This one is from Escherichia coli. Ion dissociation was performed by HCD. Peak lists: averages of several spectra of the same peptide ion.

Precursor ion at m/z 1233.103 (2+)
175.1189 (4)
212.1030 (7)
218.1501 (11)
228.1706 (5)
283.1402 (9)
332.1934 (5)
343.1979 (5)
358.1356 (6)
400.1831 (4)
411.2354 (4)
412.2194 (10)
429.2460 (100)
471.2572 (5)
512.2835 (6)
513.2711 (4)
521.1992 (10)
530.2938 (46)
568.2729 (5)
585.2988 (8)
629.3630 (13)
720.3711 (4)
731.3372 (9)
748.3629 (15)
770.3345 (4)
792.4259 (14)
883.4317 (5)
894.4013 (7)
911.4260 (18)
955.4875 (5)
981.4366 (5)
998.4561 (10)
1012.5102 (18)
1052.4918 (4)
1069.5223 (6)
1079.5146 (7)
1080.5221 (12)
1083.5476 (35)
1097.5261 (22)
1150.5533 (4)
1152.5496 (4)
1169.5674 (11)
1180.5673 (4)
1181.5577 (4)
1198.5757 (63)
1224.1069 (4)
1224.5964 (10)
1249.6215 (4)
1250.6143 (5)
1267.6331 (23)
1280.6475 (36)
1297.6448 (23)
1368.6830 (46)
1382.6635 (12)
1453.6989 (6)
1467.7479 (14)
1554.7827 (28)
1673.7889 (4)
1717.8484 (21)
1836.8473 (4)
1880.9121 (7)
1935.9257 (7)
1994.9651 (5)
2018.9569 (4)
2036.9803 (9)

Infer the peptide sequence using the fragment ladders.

The neutral mass of the precursor (m/z 1233.103, 2+) is 2464.191 Da.

Starting from water plus a proton (19.018), the y series reads from the C-terminus:
y2 218.1501: +199.1323 = perhaps A + K (order unknown)
y3 332.1934: +114.0433 = N
y4 429.2460: +97.0526 = P
y5 530.2938: +101.0478 = T
y6 629.3630: +99.0692 = V
y7 792.4259: +163.0629 = Y
y8 955.4875: +163.0616 = Y
y9 1012.5102: +57.0227 = G
y10 1083.5476: +71.0374 = A
y11 1198.5757: +115.0281 = a mass that would fit D
y12 1297.6448: +99.0691 = V
y13 1368.6830: +71.0382 = A
y14 1467.7479: +99.0649 = V
y15 1554.7827: +87.0348 = S
y16 1717.8484: +163.0657 = Y
y17 1880.9121: +163.0637 = Y
y18 1994.9651: +114.0530 = N
The last y ion falls 470.23 short of MH+, which corresponds to an open gap

The b series is read from the N-terminus and starts from a proton (1.007):
b2 228.1706: +227.1633 = perhaps K + V (order unknown)
b3 343.1979: +115.0273 = D
b4 471.2572: +128.0593 = Q
b5 585.2988: +114.0416 = N
b6 748.3629: +163.0641 = Y
b7 911.4260: +163.0631 = Y
b8 998.4561: +87.0301 = S
b9 1097.5261: +99.0700 = V
b11 1267.6331: +170.1070 = perhaps A + V, or G + L/I (order unknown)
b12 1382.6635: +115.0304 = a mass that would fit D
b13 1453.6989: +71.0354 = A
b15 1673.7889: +220.0900 = perhaps G + Y (order unknown)
b16 1836.8473: +163.0584 = Y
b17 1935.9257: +99.0784 = V
b18 2036.9803: +101.0546 = T

The steps fix (227.1633 Da)DQNYYSVAV(115.0304 Da)AGYYVTPN(199.1323 Da), where a mass stands for residues that they leave open.

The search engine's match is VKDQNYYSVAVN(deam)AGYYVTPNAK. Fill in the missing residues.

Gap 227.1633 -> VK (227.163)
Gap 115.0304 -> N(deam) (115.027)
Gap 199.1323 -> AK (199.132)
Whole peptide: calculated 2464.191 Da, measured 2464.191.

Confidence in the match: near certain, 99%
Peak annotations: {"y2": 218.1501, "y3": 332.1934, "y4": 429.2460, "y5": 530.2938, "y6": 629.3630, "y7": 792.4259, "y8": 955.4875, "y9": 1012.5102, "y10": 1083.5476, "y11": 1198.5757, "y12": 1297.6448, "y13": 1368.6830, "y14": 1467.7479, "y15": 1554.7827, "y16": 1717.8484, "y17": 1880.9121, "y18": 1994.9651, "b2": 228.1706, "b3": 343.1979, "b4": 471.2572, "b5": 585.2988, "b6": 748.3629, "b7": 911.4260, "b8": 998.4561, "b9": 1097.5261, "b11": 1267.6331, "b12": 1382.6635, "b13": 1453.6989, "b15": 1673.7889, "b16": 1836.8473, "b17": 1935.9257, "b18": 2036.9803, "y4-H2O": 411.2354, "y4-NH3": 412.2194, "y5-H2O": 512.2835, "y5-NH3": 513.2711, "y11-H2O": 1180.5673, "y11-NH3": 1181.5577, "b5-NH3": 568.2729, "b6-NH3": 731.3372, "b7-NH3": 894.4013, "b8-NH3": 981.4366, "b9-H2O": 1079.5146, "b10-H2O": 1150.5533, "b11-H2O": 1249.6215, "b11-NH3": 1250.6143, "b18-H2O": 2018.9569, "a6": 720.3711, "a7": 883.4317, "a9": 1069.5223, "prec-H2O++": 1224.1069, "prec-NH3++": 1224.5964, "int PN": 212.1030, "int PNA": 283.1402, "int DQN": 358.1356, "int DQNY": 521.1992}